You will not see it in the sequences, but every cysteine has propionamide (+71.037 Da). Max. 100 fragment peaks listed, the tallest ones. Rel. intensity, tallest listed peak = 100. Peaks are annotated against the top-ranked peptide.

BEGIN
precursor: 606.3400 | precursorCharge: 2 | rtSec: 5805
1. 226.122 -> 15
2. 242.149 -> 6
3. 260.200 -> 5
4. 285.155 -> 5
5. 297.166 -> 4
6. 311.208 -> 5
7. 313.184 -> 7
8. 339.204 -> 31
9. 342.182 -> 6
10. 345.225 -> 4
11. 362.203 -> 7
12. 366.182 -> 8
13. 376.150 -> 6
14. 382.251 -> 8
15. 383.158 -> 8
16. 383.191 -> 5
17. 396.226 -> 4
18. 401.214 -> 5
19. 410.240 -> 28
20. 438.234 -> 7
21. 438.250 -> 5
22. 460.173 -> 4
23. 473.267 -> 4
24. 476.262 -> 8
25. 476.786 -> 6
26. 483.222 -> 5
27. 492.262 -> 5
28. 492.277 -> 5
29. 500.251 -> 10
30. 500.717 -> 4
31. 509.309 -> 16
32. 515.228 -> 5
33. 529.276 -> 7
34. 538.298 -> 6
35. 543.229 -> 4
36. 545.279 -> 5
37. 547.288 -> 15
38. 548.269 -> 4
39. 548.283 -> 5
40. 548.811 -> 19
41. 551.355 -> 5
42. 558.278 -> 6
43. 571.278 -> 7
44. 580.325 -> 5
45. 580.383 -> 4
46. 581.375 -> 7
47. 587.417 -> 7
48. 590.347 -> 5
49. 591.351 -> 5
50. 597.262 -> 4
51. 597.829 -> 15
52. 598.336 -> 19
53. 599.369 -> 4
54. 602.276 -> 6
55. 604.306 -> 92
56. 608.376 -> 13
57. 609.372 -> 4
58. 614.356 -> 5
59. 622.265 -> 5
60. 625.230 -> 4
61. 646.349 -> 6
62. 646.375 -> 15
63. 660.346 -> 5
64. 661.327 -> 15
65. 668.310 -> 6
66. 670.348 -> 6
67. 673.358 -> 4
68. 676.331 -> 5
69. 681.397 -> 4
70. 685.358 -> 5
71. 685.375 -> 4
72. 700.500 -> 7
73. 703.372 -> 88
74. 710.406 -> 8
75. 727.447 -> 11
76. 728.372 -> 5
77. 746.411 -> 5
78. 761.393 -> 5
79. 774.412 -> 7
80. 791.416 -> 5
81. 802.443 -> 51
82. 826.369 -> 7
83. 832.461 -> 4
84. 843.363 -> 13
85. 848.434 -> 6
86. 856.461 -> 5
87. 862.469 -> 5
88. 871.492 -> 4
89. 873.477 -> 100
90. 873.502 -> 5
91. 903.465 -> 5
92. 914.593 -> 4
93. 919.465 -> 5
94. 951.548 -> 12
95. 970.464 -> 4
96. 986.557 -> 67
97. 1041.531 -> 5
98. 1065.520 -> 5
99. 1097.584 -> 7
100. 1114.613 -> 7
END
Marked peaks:
m/z 362.203: y4
m/z 547.288: y6
m/z 604.306: y7
m/z 703.372: y8
m/z 802.443: y9
m/z 873.477: y10
m/z 986.557: y11
m/z 1114.613: y12
m/z 226.122: b2
m/z 339.204: b3
m/z 410.240: b4
m/z 509.309: b5
m/z 608.376: b6
m/z 529.276: y6-H2O
m/z 685.358: y8-H2O
m/z 856.461: y10-NH3
m/z 1097.584: y12-NH3
m/z 548.811: y12-H2O²⁺
m/z 492.277: b5-NH3
m/z 591.351: b6-NH3
m/z 832.461: b9-H2O
m/z 311.208: a3
m/z 580.383: a6
m/z 597.829: precursor-NH3²⁺
m/z 242.149: internal QI
m/z 598.336: precursor-NH3²⁺ isotope
ID: PQIAVVGGQSAGK
Confidence in the match: 0.99
Formula: C52H90N16O17; Intensity explained: 59%; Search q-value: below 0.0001; Measured neutral mass: 1210.665 Da; Specificity: one end was not made by the enzyme

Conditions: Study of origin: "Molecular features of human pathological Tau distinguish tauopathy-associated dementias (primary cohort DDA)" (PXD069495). Sample from Homo sapiens. The sample: material: cerebral cortex; clinical group: chronic traumatic encephalopathy; extract: sarkosyl-insoluble fraction. Proteins were cut into peptides with trypsin. Spectra were acquired on timsTOF Pro.